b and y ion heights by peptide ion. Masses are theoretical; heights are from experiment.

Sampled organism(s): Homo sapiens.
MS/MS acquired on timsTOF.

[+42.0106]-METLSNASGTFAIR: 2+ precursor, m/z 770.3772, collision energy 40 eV
288.203 6 y2
303.101 38 b2
359.240 23 y3
404.149 41 b3
506.309 6 y4
517.233 33 b4
604.265 10 b5
607.356 5 y5
664.378 33 y6
718.308 14 b6
751.410 79 y7
789.345 20 b7
822.447 21 y8
876.377 10 b8
936.490 30 y9
1023.522 100 y10
1034.446 12 b10
1136.606 9 y11
1237.654 8 y12
1366.696 9 y13

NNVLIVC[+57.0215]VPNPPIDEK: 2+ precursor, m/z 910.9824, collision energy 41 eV
229.093 36 b2
276.155 12 y2
328.162 98 b3
391.182 29 y3
441.246 100 b4
554.330 74 b5
601.319 19 y5
653.398 47 b6
698.372 23 y6
812.415 20 y7
813.429 16 b7
909.468 15 y8
912.497 7 b8
1008.536 13 y9
1009.550 8 b9
1123.593 10 b10
1168.567 16 y10
1267.635 16 y11
1380.719 21 y12
1493.803 22 y13

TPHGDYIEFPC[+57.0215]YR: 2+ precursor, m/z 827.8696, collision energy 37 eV
336.167 54 b3
393.188 45 b4
508.215 81 b5
595.266 56 y4
671.278 47 b6
742.334 58 y5
784.362 45 b7
871.377 92 y6
913.405 62 b8
1060.473 30 b9
1147.524 100 y8
1262.551 30 y9
1319.573 49 y10
1456.631 58 y11
1480.620 65 b12

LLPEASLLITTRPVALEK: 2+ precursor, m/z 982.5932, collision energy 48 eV
611.340 56 b6
656.398 100 y6
724.424 56 b7
812.499 24 y7
837.508 25 b8
913.547 26 y8
950.592 63 b9
1014.594 25 y9
1051.640 41 b10
1127.678 66 y10
1240.762 24 y11

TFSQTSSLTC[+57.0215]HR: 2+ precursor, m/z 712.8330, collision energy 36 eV
249.123 92 b2
464.214 70 b4
472.209 59 y3
565.262 80 b5
573.256 100 y4
773.372 50 y6
860.404 88 y7
961.452 34 y8
1176.543 40 y10

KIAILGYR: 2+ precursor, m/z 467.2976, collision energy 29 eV
242.186 21 b2
313.223 22 b3
338.182 31 y2
395.204 54 y3
426.307 25 b4
508.288 71 y4
539.392 28 b5
621.372 66 y5
692.409 42 y6
759.476 32 b7
805.493 100 y7

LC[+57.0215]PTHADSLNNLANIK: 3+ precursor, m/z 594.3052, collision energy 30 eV
274.122 29 b2
441.692 50 b8(2+)
445.277 84 y4
558.361 25 y5
609.281 18 b5
655.347 47 y12(2+)
672.404 20 y6
680.318 42 b6
704.338 46 b13(2+)
705.870 58 y13(2+)
754.397 100 y14(2+)
786.447 35 y7
795.345 12 b7
834.412 99 y15(2+)
882.377 36 b8
899.531 44 y8
986.563 36 y9
1101.590 26 y10
1172.627 22 y11
1223.547 29 b11
1309.686 21 y12

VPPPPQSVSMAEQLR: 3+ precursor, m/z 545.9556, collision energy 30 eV
197.128 33 b2
391.234 37 b4
416.262 52 y3
417.711 78 y7(2+)
545.304 35 y4
616.341 63 y5
616.345 52 b6
623.316 60 y11(2+)
671.843 53 y12(2+)
703.377 28 b7
720.369 83 y13(2+)
747.382 31 y6
802.446 48 b8
834.414 100 y7
889.478 54 b9
1020.514 59 y9
1020.518 31 b10
1148.573 63 y10
1245.626 39 y11

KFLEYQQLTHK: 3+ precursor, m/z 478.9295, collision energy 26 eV
249.655 50 y4(2+)
284.172 20 y2
377.714 23 y6(2+)
385.219 39 y3
389.255 13 b3
405.213 31 b6(2+)
459.246 13 y7(2+)
498.303 21 y4
518.297 100 b4
523.767 33 y8(2+)
580.309 30 y9(2+)
626.362 40 y5
653.843 22 y10(2+)
681.361 22 b5
754.421 21 y6
809.419 7 b6
917.484 11 y7
1046.526 9 y8
1050.562 18 b8
1151.609 26 b9
1159.611 18 y9

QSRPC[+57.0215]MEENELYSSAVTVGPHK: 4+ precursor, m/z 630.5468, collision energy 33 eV
284.172 22 y2
381.224 36 y3
438.246 33 y4
469.252 34 b4
509.708 69 b8(2+)
537.314 19 y5
566.729 71 b9(2+)
631.250 100 b10(2+)
638.362 67 y6
737.430 26 y7
760.323 73 b6
769.324 27 b12(2+)
808.468 35 y8
889.365 17 b7
895.500 51 y9
982.532 30 y10
1018.408 27 b8
1145.595 29 y11
1261.494 44 b10
1537.641 25 b12

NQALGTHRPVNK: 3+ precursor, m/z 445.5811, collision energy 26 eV
243.109 52 b2
261.156 18 y2
360.224 17 y3
375.722 39 y6(2+)
454.757 100 y8(2+)
457.277 16 y4
511.299 58 y9(2+)
537.794 32 b10(2+)
546.817 95 y10(2+)
594.815 39 b11(2+)
610.847 35 y11(2+)
613.378 15 y5
750.437 8 y6
851.485 20 y7
908.506 25 y8
1021.590 23 y9
1092.627 9 y10

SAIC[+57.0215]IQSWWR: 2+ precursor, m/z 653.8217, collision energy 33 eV
272.160 31 b3
361.198 32 y2
432.191 25 b4
545.275 15 b5
547.278 14 y3
634.310 70 y4
673.334 29 b6
760.366 19 b7
762.368 100 y5
875.452 66 y6
946.445 20 b8
1035.483 69 y7
1148.567 23 y8

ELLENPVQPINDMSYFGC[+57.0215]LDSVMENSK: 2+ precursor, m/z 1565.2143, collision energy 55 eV
477.230 100 y4
599.304 83 b5
608.271 46 y5
794.371 44 y7
795.425 59 b7
909.398 44 y8
923.483 57 b8
1247.663 24 b11

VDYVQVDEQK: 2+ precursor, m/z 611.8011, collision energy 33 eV
378.166 42 b3
404.214 34 y3
519.241 58 y4
605.293 100 b5
618.309 62 y5
704.361 65 b6
746.368 81 y6
845.436 23 y7
948.431 72 b8
1008.500 35 y8
1123.527 99 y9